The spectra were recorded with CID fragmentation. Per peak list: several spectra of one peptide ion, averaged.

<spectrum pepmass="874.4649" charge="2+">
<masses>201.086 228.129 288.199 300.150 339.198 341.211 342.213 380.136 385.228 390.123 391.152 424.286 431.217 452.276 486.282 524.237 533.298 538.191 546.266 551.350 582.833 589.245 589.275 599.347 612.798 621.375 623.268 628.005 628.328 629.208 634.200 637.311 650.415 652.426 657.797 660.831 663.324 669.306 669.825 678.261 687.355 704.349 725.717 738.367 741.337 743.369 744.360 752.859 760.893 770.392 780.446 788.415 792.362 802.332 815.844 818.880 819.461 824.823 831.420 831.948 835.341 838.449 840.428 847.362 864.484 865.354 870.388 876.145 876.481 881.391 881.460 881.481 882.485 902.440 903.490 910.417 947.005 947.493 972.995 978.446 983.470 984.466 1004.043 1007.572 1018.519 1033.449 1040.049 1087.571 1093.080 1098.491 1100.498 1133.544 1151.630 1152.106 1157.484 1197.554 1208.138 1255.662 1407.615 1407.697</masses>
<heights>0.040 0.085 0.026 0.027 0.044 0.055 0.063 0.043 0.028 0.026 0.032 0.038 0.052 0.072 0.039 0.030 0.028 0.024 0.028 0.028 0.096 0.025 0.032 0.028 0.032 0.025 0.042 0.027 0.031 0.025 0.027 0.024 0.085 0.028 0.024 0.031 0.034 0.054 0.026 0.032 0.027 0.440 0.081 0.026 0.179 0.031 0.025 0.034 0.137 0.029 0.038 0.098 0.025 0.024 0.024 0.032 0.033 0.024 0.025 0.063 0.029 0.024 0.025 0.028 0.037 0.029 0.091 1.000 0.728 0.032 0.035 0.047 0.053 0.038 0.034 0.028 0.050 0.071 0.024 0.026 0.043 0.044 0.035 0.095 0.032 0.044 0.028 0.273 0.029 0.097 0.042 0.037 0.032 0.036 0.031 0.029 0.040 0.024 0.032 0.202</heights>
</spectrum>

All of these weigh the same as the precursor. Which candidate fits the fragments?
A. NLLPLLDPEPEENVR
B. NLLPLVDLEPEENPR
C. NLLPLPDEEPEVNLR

B, sequence NLLPLVDLEPEENPR.

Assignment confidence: near certain, 99%
Fragment annotation: 704.349 y12++, 1087.571 b10-NH3, 1407.697 y12, 741.337 y6, 760.893 y13++, 1098.491 y9, 1007.572 b9, 870.388 y7, 228.129 b2, 650.415 b6, 341.211 b3, 984.466 y8 isotope, 983.470 y8, 1197.554 y10, 551.350 b5